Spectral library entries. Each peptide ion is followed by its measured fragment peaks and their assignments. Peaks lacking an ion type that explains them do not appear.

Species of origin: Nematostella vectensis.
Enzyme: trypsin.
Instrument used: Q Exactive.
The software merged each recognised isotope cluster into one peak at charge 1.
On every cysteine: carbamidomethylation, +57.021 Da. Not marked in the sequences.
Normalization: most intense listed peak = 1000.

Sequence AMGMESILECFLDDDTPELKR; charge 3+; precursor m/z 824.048
175.090/704 a2;
175.119/376 y1;
260.107/554 b3;
642.398/483 y5;
743.443/465 y6;
858.463/310 y7;
973.489/551 y8;
1088.518/765 y9;
1201.613/464 y10;
1750.827/887 y14;
1950.942/480 y16;
2079.987/474 y17;
2268.049/1000 y19
Conf.: almost certain

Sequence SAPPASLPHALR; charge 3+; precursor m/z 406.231
86.097/1000 imm. L/I;
110.071/92 imm. H;
131.082/338 a2;
141.102/115 int AP-CO;
159.077/108 b2;
169.097/124 int AP;
175.119/78 y1;
238.119/76 b3-H2O;
256.130/137 b3;
359.239/107 y3;
466.264/68 int PPASL;
496.298/63 y4;
593.351/640 y5;
793.463/162 y7;
864.502/209 y8;
961.557/955 y9;
1058.609/832 y10
Conf.: almost certain